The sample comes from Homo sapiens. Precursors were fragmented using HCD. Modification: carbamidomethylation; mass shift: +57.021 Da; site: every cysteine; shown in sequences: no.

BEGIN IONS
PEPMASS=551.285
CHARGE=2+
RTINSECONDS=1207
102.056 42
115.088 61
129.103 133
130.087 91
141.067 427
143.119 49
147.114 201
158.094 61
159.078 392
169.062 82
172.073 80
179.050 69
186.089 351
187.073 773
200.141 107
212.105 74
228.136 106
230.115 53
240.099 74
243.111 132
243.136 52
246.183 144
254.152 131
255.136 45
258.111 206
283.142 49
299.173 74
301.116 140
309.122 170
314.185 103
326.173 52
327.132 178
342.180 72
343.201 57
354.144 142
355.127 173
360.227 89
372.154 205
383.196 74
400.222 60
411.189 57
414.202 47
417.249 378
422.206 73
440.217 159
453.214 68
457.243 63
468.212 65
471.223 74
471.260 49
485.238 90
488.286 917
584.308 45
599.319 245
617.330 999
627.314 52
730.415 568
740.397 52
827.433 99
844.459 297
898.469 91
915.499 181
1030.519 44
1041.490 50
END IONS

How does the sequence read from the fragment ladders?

The uncharged mass of the precursor at m/z 551.285 (2+) is 1100.555 Da.

y series, read from the C-terminus, starting from water plus a proton (19.018):
y1 147.114: +128.096 = K
y2 246.183: +99.069 = V
y3 360.227: +114.044 = N
y4 417.249: +57.022 = G
y5 488.286: +71.037 = A
y6 617.330: +129.044 = E
y7 730.415: +113.085 = L/I
y8 844.459: +114.044 = N
y9 915.499: +71.040 = A
y10 1030.519: +115.020 = D
From the last y ion to the whole peptide (MH+): 71.04 = A

b ladder (N-terminus first), start = proton (1.007):
b(n) 187.073: +186.066 = possibly W, or A + D, or E + G (order not shown)
b(n) 258.111: +71.038 = A
b(n) 372.154: +114.043 = N
b(n) 485.238: +113.084 = L/I

The peptide that matches is ADANLEAGNVK, with a calculated mass of 1100.546 Da. These steps cannot tell L from I.

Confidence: high
Ions assigned:
- 147.11: y1
- 246.18: y2
- 360.23: y3
- 417.25: y4
- 488.29: y5
- 617.33: y6
- 730.42: y7
- 844.46: y8
- 915.50: y9
- 1030.52: y10
- 187.07: b2
- 258.11: b3
- 372.15: b4
- 485.24: b5
- 129.10: y1-H2O
- 130.09: y1-NH3
- 343.20: y3-NH3
- 400.22: y4-NH3
- 471.26: y5-NH3
- 599.32: y6-H2O
- 827.43: y8-NH3
- 898.47: y9-NH3
- 169.06: b2-H2O
- 240.10: b3-H2O
- 354.14: b4-H2O
- 355.13: b4-NH3
- 468.21: b5-NH3
- 159.08: a2
- 230.12: a3
- 457.24: a5
- 158.09: AN-CO internal
- 172.07: GN internal
- 186.09: AN internal
- 200.14: NL-CO internal
- 228.14: NL internal
- 243.11: AGN internal
- 243.14: LE internal
- 299.17: ANL internal
- 301.12: DAN internal
- 342.18: AGNV internal
- 414.20: DANL internal
- 102.06: immonium E